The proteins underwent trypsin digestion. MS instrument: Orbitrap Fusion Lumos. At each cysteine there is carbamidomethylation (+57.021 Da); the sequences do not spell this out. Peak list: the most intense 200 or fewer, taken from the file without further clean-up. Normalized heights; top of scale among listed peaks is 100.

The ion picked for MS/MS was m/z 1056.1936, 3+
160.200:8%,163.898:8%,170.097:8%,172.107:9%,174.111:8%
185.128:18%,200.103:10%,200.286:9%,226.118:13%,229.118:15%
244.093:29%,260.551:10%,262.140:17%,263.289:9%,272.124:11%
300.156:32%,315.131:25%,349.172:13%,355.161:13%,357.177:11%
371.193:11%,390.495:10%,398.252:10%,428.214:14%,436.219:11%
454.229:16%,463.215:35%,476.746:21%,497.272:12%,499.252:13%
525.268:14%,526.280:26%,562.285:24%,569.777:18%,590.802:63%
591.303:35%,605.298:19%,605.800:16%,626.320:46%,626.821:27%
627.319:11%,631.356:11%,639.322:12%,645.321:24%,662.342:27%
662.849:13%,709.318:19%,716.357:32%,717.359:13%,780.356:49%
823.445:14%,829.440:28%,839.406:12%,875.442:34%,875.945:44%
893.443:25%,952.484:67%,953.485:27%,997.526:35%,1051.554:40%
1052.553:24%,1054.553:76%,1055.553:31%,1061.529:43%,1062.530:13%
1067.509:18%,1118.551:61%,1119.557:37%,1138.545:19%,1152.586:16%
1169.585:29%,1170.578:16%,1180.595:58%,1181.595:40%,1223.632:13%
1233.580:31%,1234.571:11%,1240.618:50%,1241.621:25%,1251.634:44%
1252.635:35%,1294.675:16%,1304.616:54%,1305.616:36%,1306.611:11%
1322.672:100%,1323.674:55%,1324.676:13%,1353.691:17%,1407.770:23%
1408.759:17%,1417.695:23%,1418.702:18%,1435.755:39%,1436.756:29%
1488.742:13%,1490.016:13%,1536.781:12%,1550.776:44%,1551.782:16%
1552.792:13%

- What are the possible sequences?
  IAGRPEQAEVEAAIDQAIADGPALAM(+15.99)VNSDK (confidence 0.99)

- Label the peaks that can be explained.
  172.11: internal QA-CO; 185.13: b2; 200.10: internal QA; 226.12: internal GPA; 229.12: internal EV; 244.09: internal DQ; 262.14: y2; 272.12: internal EAA; 300.16: internal AEV; 315.13: internal DQA; 349.17: y3; 355.16: y6++; 357.18: internal IDQ; 371.19: internal VEAA; 398.25: b4; 428.21: internal QAEV; 463.22: y4; 476.75: b9++; 526.28: b10++; 562.29: y5; 590.80: b11++; 591.30: b11++ isotope; 626.32: b12++; 626.82: b12++ isotope; 627.32: b12++ 2nd isotope; 645.32: y6-CH4SO; 709.32: y6; 716.36: y7-CH4SO; 717.36: y7-CH4SO isotope; 780.36: y7; 823.45: b8; 829.44: y8-CH4SO; 875.44: b17++; 875.95: b17++ isotope; 893.44: y8; 952.48: b9; 953.49: b9 isotope; 997.53: y10-CH4SO; 1051.55: b10; 1052.55: b10 isotope; 1054.55: y11-CH4SO; 1055.55: y11-CH4SO isotope; 1061.53: y10; 1062.53: y10 isotope; 1118.55: y11; 1119.56: y11 isotope; 1169.59: y12-CH4SO; 1170.58: y12-CH4SO isotope; 1180.60: b11; 1181.60: b11 isotope; 1223.63: a12; 1233.58: y12; 1240.62: y13-CH4SO; 1241.62: y13-CH4SO isotope; 1251.63: b12; 1252.64: b12 isotope; 1294.68: a13; 1304.62: y13; 1305.62: y13 isotope; 1306.61: y13 2nd isotope; 1322.67: b13; 1323.67: b13 isotope; 1324.68: b13 2nd isotope; 1417.70: y14; 1418.70: y14 isotope; 1435.76: b14; 1436.76: b14 isotope; 1488.74: y15; 1550.78: b15; 1551.78: b15 isotope; 1552.79: y16-CH4SO

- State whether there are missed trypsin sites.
  Missed cleavages: none.

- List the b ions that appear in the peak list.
  b2, b4, b8, b9, b10, b11, b12, b13, b14, b15 and b17.

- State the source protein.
  Isocitrate dehydrogenase [NADP] (Fjoh_2181, A5FHV4), residues 305 to 335.